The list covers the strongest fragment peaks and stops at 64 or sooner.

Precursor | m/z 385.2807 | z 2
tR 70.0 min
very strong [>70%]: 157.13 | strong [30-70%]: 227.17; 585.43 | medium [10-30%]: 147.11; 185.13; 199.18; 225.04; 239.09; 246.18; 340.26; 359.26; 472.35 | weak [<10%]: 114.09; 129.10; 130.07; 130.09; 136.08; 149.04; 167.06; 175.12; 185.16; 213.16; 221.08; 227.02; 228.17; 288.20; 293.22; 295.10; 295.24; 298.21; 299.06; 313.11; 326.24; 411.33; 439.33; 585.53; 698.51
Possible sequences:
* AIIILVK: 0.75
* AILLLVK: 0.20
Mass alone cannot separate the I and L versions.
Labelled peaks for the first candidate: 129.10: y1-H2O | 130.09: y1-NH3 | 147.11: y1 | 157.13: a2 | 185.13: b2 | 185.16: int(LV-CO) | 199.18: int(II-CO) | 213.16: int(LV) | 227.17: int(II) | 228.17: y2-H2O | 246.18: y2 | 293.22: y5^2 | 298.21: b3 | 326.24: int(ILV) | 340.26: int(III) | 359.26: y3 | 439.33: int(IILV) | 472.35: y4 | 585.43: y5 | 698.51: y6

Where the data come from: Organism: Marchantia polymorpha. Sample conditions: run type: fraction series; material: thallus with rhizoids; pooled conditions: Tak-1, Tak-2, Mpfer-1, Mpmri-1; extract: strong cation exchange fractionation; fraction: SCX fraction 6. Peptides were generated by digestion with trypsin. Instrument: Q Exactive Plus (fragmentation by HCD).